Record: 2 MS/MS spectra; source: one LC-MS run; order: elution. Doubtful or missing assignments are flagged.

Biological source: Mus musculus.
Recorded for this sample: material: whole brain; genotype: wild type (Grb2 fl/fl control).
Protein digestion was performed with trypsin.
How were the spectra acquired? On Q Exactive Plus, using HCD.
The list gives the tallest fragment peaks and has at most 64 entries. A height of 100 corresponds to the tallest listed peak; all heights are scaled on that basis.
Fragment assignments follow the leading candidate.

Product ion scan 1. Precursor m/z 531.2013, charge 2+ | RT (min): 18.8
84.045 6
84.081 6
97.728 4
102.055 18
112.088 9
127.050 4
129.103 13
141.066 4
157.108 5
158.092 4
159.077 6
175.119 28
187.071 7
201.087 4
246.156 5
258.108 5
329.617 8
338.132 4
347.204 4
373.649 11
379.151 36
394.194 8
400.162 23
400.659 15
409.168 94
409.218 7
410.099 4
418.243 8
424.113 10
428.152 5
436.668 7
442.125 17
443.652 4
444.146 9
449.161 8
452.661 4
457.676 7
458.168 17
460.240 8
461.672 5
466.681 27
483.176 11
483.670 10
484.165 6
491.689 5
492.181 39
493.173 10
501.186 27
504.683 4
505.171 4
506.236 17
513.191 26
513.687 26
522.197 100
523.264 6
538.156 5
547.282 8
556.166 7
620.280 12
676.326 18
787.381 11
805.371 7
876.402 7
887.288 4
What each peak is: none made
Putative IDs: unassigned
Measured neutral mass: 1060.388 Da

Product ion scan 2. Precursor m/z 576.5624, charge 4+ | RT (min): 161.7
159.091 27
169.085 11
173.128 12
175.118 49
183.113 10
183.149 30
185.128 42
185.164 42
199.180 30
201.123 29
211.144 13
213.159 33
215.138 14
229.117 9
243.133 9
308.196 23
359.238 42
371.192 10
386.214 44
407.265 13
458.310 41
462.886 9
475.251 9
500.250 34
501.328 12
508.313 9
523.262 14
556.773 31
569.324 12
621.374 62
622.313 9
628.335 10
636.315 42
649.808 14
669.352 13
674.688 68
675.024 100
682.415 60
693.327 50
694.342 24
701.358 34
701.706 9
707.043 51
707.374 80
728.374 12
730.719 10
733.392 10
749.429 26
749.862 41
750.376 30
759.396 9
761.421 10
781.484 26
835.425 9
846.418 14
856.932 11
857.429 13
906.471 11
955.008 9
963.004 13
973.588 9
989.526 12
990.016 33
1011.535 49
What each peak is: 175.118 = y1+, 359.238 = y3+, 458.310 = y4+, 621.374 = y5+, 749.429 = y6+, 556.773 = y9++, 649.808 = y11++, 693.327 = y12++, 749.862 = y13++, 856.932 = y15++, 906.471 = y16++, 963.004 = y17++, 1011.535 = y18++, 185.128 = b2+, 308.196 = PPL internal, 407.265 = PPLV internal, 508.313 = PPLVT internal, 857.429 = y15++ iso1
Putative IDs:
* LAPPLVTLLSGEPEVQYVALR with a calcium ion in place of two protons (+37.947 Da); the site is not settled (0.90)
Protein match: AP-2 complex subunit beta (Ap2b1, Q9DBG3)
Measured neutral mass: 2302.220 Da